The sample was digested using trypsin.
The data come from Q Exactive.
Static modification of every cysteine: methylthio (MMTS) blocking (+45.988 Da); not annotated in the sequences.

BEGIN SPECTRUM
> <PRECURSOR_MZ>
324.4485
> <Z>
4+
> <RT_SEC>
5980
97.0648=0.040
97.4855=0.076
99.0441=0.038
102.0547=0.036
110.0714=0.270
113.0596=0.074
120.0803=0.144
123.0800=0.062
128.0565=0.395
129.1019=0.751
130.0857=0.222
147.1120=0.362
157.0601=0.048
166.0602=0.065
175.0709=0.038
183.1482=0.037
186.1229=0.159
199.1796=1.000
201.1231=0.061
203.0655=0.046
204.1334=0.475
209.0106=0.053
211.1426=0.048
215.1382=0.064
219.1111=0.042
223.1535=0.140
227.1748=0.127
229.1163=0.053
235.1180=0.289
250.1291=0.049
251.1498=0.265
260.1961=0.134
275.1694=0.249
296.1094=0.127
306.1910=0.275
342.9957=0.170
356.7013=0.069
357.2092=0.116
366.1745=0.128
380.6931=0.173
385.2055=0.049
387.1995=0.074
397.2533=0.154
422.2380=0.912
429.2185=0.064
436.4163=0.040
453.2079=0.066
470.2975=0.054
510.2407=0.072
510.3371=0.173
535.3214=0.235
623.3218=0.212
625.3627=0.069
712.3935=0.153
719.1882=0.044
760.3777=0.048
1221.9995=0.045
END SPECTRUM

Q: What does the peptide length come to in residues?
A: Residue count: 11.

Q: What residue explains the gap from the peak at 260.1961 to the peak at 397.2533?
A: Measured gap 137.0572 versus residue mass 137.0589: a match to histidine (H).

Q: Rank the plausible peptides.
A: LKVELSDLHIK
Confidence: 99%

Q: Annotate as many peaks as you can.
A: 102.0547: imm E, 110.0714: imm H, 129.1019: y1-H2O, 130.0857: y1-NH3, 147.1120: y1, 260.1961: y2, 356.7013: y6^2, 397.2533: y3, 470.2975: b4, 510.3371: y4, 625.3627: y5, 712.3935: y6

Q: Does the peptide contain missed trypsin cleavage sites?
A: 1 missed, following K2.

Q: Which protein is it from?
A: N-glycosylase/DNA lyase (OGG1, P53397), residues 361 to 371.